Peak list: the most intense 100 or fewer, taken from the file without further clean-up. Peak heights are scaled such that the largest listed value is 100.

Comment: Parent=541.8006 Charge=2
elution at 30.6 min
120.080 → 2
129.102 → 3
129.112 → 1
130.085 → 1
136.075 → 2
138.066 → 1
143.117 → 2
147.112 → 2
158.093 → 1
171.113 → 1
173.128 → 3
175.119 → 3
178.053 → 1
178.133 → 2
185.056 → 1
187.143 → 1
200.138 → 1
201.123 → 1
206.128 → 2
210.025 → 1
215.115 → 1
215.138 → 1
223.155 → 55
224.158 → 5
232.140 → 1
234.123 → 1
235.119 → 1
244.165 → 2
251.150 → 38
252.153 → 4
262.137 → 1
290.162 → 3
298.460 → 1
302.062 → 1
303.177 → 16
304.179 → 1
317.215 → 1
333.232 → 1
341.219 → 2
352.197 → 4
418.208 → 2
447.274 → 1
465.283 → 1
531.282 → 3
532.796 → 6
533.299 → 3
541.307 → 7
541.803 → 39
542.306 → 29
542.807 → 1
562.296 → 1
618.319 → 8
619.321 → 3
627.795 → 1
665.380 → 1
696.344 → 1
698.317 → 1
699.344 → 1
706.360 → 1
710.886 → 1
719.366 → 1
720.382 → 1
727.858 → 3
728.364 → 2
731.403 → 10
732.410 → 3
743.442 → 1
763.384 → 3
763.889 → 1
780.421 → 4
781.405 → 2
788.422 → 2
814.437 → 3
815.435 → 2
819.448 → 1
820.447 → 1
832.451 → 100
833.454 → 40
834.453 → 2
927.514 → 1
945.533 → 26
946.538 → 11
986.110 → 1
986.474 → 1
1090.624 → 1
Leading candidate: HITLSLDAGR (very strong, 99%)
Mods: none
Bonds covered: 9 of 9
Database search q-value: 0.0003
Neutral mass: 1081.587 Da
Residues whose order the peaks leave open: none
Peak labels: [(832.451, "y8"), (223.155, "a2"), (833.454, "y8 13C"), (541.803, "prec++"), (251.150, "b2"), (542.306, "prec++ 13C"), (945.533, "y9"), (303.177, "y3"), (946.538, "y9 13C"), (731.403, "y7"), (618.319, "y6"), (532.796, "prec-H2O++"), (224.158, "a2 13C"), (780.421, "b7"), (352.197, "b3"), (252.153, "b2 13C"), (533.299, "prec-H2O++ 13C"), (814.437, "y8-H2O"), (531.282, "y5"), (619.321, "y6 13C"), (175.119, "y1"), (732.410, "y7 13C"), (173.128, "int. LS-CO"), (815.435, "y8-H2O 13C"), (834.453, "y8 13C2"), (418.208, "y4"), (465.283, "b4"), (542.807, "prec++ 13C2"), (215.138, "int. IT"), (447.274, "b4-H2O"), (187.143, "int. IT-CO"), (304.179, "y3 13C"), (158.093, "y1-NH3"), (215.115, "y2-NH3"), (201.123, "int. LS"), (232.140, "y2"), (129.112, "immonium R")]

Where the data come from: Proteolysis was carried out with trypsin. Spectra from LTQ Orbitrap Elite, fragmentation method HCD.